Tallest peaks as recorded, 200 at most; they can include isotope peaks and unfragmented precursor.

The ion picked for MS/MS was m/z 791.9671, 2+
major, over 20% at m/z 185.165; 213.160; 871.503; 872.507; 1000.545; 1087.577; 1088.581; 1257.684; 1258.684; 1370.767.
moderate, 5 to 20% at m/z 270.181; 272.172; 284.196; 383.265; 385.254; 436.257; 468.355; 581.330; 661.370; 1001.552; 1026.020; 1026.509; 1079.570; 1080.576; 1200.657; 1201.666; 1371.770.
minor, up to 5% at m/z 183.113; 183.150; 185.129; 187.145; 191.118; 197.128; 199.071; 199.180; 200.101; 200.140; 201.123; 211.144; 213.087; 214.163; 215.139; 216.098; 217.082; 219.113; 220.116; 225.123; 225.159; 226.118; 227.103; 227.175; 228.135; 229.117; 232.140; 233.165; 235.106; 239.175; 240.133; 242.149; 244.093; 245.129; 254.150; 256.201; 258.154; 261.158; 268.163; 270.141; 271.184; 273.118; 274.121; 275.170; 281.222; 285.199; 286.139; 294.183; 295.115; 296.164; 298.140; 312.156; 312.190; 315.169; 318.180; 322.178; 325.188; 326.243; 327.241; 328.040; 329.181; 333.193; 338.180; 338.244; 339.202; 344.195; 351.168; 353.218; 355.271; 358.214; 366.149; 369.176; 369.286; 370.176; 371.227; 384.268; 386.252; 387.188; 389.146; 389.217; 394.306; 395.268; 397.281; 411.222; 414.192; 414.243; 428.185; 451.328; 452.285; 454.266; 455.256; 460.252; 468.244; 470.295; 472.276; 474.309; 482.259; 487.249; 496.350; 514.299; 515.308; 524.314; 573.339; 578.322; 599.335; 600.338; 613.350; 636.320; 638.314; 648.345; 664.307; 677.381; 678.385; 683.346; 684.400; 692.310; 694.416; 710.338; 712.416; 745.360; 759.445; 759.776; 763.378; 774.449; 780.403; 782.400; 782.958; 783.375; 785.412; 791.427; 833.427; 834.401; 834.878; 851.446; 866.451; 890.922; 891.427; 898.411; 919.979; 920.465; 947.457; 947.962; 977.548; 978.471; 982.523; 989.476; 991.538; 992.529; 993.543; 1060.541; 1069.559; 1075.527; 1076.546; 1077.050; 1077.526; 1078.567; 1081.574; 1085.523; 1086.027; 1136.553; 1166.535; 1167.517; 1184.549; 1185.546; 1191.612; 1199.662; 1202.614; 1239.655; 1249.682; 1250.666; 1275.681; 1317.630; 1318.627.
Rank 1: VLLGLSEPIFQ[+0.9840]LPR (0.99)
Modified residues: deamidation on Q11
Theoretical neutral mass: 1581.9130 Da
Precursor mass error: +4.2 ppm
Intensity explained: 68%
Backbone bonds with an ion: 11 of 13
Protein match: Mitofusin-1 (MFN1, Q8IWA4)
Location: 544-557
Organism: Homo sapiens
Precursor neutral mass: 1581.920 Da
Residues the ladder does not order: V1-L2, P13-R14
Fragment ions:
mz,ion
183.113,int LS-H2O
183.150,int PI-CO
185.165,a(2)
199.071,int SE-H2O
199.180,int LL-CO
201.123,int LS
211.144,int PI
213.160,b(2)
214.163,b(2) M+1
217.082,int SE
227.103,int EP
227.175,int LL
233.165,int IF-CO
261.158,int IF
272.172,y(2)
284.196,int LLG
285.199,int LLG M+1
326.243,b(3)
355.271,a(4)
358.214,int PIF
371.227,int LGLS
383.265,b(4)
384.268,b(4) M+1
385.254,y(3)
387.188,int GLSE
397.281,int LLGL
436.257,y(7)++
468.355,a(5)
496.350,b(5)
514.299,y(4)
600.338,int PIFQ[+0.9840]L
661.370,y(5)
677.381,y(12)-NH3++
694.416,b(7)-H2O
712.416,b(7)
774.449,y(6)
782.958,prec-H2O++
871.503,y(7)
872.507,y(7) M+1
1000.545,y(8)
1001.552,y(8) M+1
1069.559,y(9)-H2O
1087.577,y(9)
1088.581,y(9) M+1
1200.657,y(10)
1201.666,y(10) M+1
1257.684,y(11)
1258.684,y(11) M+1
1370.767,y(12)
1371.770,y(12) M+1

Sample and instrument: The sample was prepared from Homo sapiens. Experimental condition: run type: fraction series; material: cell lysate tryptic digest; method: 2D SCX-RP UHPLC-MS/MS, long gradients; fraction: SCX 50 mM salt step. The protein sample was treated with trypsin for digestion. Fragmentation: HCD.